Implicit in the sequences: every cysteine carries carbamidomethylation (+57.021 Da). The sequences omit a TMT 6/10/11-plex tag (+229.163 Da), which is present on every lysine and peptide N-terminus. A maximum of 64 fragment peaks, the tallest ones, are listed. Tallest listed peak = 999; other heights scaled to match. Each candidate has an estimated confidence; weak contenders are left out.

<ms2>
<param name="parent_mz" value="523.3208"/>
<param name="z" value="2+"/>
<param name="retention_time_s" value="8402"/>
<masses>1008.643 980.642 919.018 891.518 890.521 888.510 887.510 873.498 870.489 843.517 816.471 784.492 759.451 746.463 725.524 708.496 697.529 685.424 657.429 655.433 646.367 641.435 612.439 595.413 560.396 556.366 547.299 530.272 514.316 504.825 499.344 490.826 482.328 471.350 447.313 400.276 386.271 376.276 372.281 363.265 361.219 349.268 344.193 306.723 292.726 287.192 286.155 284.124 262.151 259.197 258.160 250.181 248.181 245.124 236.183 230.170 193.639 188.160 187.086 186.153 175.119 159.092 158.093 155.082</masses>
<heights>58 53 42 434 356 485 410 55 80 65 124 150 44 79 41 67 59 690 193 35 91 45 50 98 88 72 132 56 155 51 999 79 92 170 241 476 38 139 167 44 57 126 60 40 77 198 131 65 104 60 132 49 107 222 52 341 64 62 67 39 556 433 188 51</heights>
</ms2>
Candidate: GLVWVSR (99%)
PTMs: only the fixed ones
Chemical formula: C46[13C]4H81N12[15N]O11
Error: -1.2 ppm
Bonds covered: 6 of 6
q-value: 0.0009
Stretches of unproven order: none
Explained peaks: {"y(1)-NH3": 158.093, "Imm-W": 159.092, "y(1)": 175.119, "cleaved tag": 230.170, "y(2)-NH3": 245.124, "VW-CO internal": 258.160, "a(1)": 259.197, "y(2)": 262.151, "VW internal": 286.155, "b(1)": 287.192, "y(3)-NH3": 344.193, "y(3)": 361.219, "a(2)": 372.281, "b(2)": 400.276, "a(3)": 471.350, "b(3)": 499.344, "precursor-H2O++": 514.316, "y(4)-NH3": 530.272, "y(4)": 547.299, "y(5)": 646.367, "a(4)": 657.429, "b(4)": 685.424, "y(6)": 759.451, "b(5)": 784.492}

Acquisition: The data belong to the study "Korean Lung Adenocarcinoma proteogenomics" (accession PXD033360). Species: Homo sapiens. Recorded for this sample: material: lung tissue; clinical group: never-smoker lung adenocarcinoma without EGFR or ALK alteration; extract: tryptic peptides, high-pH reversed-phase fraction, global proteome; fraction: 23. Protein cleavage by trypsin. MS/MS on Q Exactive, fragmentation by HCD.